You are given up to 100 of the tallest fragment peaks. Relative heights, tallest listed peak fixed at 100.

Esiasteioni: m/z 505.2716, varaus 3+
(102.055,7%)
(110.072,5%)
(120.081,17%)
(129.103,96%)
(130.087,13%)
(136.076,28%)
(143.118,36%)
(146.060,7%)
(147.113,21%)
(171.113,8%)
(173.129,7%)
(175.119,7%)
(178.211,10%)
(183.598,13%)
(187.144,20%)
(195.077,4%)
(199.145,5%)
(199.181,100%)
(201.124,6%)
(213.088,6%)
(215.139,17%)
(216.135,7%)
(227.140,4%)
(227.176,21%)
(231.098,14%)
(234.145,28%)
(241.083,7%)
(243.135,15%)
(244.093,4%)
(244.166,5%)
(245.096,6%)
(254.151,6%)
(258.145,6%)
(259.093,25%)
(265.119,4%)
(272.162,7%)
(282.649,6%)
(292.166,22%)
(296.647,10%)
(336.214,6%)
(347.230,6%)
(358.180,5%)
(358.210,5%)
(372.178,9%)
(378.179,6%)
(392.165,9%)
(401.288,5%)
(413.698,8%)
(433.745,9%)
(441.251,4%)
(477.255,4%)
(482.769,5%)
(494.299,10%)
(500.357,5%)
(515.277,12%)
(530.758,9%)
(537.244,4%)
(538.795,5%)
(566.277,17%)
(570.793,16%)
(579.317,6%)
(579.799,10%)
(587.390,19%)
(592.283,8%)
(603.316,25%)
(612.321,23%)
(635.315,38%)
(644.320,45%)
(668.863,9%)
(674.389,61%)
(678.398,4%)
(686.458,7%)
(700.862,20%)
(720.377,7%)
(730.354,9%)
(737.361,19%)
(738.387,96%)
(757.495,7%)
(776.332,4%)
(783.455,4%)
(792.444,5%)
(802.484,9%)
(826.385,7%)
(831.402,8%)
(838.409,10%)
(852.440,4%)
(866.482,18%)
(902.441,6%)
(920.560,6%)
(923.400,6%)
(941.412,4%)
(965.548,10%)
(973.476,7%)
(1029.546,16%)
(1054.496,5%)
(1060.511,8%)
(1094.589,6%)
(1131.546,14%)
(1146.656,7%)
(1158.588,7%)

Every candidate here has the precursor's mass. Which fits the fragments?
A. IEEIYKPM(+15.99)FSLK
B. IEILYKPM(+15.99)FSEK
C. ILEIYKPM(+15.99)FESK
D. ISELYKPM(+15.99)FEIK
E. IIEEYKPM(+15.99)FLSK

Result: E, IIEEYKPM(+15.99)FLSK. Matches among the b and y ions: 11 for A, 5 for B, 7 for C, 3 for D and 14 for E.

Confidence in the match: firm, 99%
Peak assignments:
imm(E): 102.055
imm(F): 120.081
y1-H2O+: 129.103
y1-NH3+: 130.087
imm(Y): 136.076
y1+: 147.113
a2+: 199.181
y2-H2O+: 216.135
b2+: 227.176
y2+: 234.145
y3+: 347.230
IEE internal: 372.178
PM(+15.99)F internal: 392.165
y7++: 433.745
y4+: 494.299
y8++: 515.277
y9-H2O++: 570.793
y9++: 579.799
PM(+15.99)FLS internal: 592.283
y10-CH4SO++: 612.321
y10-H2O++: 635.315
y10++: 644.320
y11-CH4SO++: 668.863
y6-CH4SO+: 674.389
y11++: 700.862
y6-H2O+: 720.377
y6+: 738.387
y7-CH4SO+: 802.484
y7+: 866.482
y8-CH4SO+: 965.548
y8+: 1029.546
y9-CH4SO+: 1094.589
y9+: 1158.588